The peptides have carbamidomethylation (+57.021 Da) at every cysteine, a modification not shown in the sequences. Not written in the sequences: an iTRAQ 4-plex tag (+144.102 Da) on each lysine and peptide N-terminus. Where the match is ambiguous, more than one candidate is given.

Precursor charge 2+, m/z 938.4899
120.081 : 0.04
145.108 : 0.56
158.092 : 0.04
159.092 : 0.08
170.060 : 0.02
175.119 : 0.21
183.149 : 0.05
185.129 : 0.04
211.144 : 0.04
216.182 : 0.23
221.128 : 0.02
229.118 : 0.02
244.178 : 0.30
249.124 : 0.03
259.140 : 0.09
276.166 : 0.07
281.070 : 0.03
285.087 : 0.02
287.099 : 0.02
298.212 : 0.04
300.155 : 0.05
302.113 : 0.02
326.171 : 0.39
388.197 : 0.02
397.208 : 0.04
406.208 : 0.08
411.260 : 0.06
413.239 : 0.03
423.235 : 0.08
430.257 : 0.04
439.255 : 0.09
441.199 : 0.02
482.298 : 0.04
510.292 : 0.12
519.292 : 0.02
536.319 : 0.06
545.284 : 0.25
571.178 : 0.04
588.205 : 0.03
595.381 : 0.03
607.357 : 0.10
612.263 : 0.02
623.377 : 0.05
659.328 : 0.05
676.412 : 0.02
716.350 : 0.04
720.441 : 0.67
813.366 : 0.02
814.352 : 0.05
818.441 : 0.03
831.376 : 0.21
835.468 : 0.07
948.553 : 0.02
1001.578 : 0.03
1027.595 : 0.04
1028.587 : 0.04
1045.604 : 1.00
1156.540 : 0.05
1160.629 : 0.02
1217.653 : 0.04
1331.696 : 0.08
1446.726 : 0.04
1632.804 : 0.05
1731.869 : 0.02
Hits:
- VWDNGDPLDIALFTR [0.99]
Formula: C83[13C]3H130N21[15N]O25; Matched intensity: 93%; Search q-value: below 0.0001; Source protein: Flavin-containing monooxygenase (Gm4846, B2RWH8); Protein positions: 225-239
Fragment annotation:
120.081 : 0.04 <Imm-F>
145.108 : 0.56 <intact tag>
158.092 : 0.04 <y1-NH3>
159.092 : 0.08 <Imm-W>
170.060 : 0.02 <unknown>
175.119 : 0.21 <y1>
183.149 : 0.05 <PL-CO internal>
185.129 : 0.04 <IA internal>
211.144 : 0.04 <PL internal>
216.182 : 0.23 <a1>
221.128 : 0.02 <FT-CO internal>
229.118 : 0.02 <LD internal>
244.178 : 0.30 <b1>
249.124 : 0.03 <FT internal>
259.140 : 0.09 <y2-NH3>
276.166 : 0.07 <y2>
281.070 : 0.03 <unknown>
285.087 : 0.02 <unknown>
287.099 : 0.02 <DNG internal>
298.212 : 0.04 <IAL internal>
300.155 : 0.05 <DIA internal>
302.113 : 0.02 <WD internal>
326.171 : 0.39 <DPL internal>
388.197 : 0.02 <unknown>
397.208 : 0.04 <unknown>
406.208 : 0.08 <y3-NH3>
411.260 : 0.06 <unknown>
413.239 : 0.03 <LDIA internal>
423.235 : 0.08 <y3>
430.257 : 0.04 <b2>
439.255 : 0.09 <PLDI internal>
441.199 : 0.02 <DPLD internal>
482.298 : 0.04 <unknown>
510.292 : 0.12 <PLDIA internal>
519.292 : 0.02 <y4-NH3>
536.319 : 0.06 <y4>
545.284 : 0.25 <b3>
571.178 : 0.04 <unknown>
588.205 : 0.03 <unknown>
595.381 : 0.03 <unknown>
607.357 : 0.10 <y5>
612.263 : 0.02 <unknown>
623.377 : 0.05 <PLDIAL internal>
659.328 : 0.05 <b4>
676.412 : 0.02 <unknown>
716.350 : 0.04 <b5>
720.441 : 0.67 <y6>
813.366 : 0.02 <b6-H2O>
814.352 : 0.05 <b6-NH3>
818.441 : 0.03 <y7-NH3>
831.376 : 0.21 <b6>
835.468 : 0.07 <y7>
948.553 : 0.02 <y8>
1001.578 : 0.03 <unknown>
1027.595 : 0.04 <y9-H2O>
1028.587 : 0.04 <y9-NH3>
1045.604 : 1.00 <y9>
1156.540 : 0.05 <b9>
1160.629 : 0.02 <y10>
1217.653 : 0.04 <y11>
1331.696 : 0.08 <y12>
1446.726 : 0.04 <y13>
1632.804 : 0.05 <y14>
1731.869 : 0.02 <unknown>

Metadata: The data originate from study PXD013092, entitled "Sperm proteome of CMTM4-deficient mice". Species of origin: Mus musculus. The sample: material: sperm; itraq mix: Cmtm4 knockout and wild type. Digestion was done with trypsin. MS used: Q Exactive.